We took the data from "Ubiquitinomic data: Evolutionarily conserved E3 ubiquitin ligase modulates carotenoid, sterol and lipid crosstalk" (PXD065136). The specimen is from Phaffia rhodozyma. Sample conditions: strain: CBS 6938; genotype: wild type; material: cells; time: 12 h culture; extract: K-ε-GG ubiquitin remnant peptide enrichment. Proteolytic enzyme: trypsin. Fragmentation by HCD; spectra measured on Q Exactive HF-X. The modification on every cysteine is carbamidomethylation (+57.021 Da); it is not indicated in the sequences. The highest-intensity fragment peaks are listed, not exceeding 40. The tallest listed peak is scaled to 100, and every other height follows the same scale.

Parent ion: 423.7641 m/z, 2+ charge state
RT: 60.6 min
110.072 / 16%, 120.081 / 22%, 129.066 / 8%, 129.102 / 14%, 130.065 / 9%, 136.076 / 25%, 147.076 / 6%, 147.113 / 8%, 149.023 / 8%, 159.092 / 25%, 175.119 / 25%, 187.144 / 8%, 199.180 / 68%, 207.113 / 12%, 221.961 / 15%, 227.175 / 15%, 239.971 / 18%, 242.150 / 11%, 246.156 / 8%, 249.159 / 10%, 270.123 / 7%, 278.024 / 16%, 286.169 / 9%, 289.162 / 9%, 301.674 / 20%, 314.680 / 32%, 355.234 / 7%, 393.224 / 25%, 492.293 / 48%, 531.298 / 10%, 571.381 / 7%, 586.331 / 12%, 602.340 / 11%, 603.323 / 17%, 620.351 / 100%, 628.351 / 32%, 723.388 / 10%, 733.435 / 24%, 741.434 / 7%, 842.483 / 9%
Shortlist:
* ILQVFAR (almost certain, 99%)
PTMs: none
Cleavages seen: 6 of 6
Source protein: Eukaryotic translation initiation factor 5B (A0A0F7SKR4)
Species: Phaffia rhodozyma
Precursor neutral mass: 845.514 Da
Fragment annotation:
  120.081 Imm-F
  175.119 y1
  199.180 a2
  227.175 b2
  242.150 int(LQ)
  246.156 y2
  355.234 b3
  393.224 y3
  492.293 y4
  603.323 y5-NH3
  620.351 y5
  733.435 y6